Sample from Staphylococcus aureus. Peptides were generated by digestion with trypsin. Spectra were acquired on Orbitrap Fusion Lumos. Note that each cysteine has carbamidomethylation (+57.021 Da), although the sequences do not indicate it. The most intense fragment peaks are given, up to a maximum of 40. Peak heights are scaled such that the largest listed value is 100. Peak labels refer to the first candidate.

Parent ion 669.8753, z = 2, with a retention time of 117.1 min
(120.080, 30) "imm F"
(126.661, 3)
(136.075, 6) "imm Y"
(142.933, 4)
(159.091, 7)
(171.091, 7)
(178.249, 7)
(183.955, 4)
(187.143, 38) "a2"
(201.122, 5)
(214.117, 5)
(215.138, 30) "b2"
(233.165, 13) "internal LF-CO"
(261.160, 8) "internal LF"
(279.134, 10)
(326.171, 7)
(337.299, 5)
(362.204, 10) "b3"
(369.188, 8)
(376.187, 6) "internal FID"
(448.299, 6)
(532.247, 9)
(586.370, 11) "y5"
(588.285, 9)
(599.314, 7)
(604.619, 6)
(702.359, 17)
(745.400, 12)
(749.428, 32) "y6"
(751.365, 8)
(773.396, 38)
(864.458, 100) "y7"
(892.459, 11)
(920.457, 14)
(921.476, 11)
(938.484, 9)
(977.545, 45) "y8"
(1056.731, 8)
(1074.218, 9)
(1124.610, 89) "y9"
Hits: {"TLFIDYINLAR": "near certain, 99%"}
Modified residues: none
Formula: C63H99N15O17
Theoretical neutral mass: 1337.7343 Da
Error: +1.3 ppm
Measured neutral mass: 1337.736 Da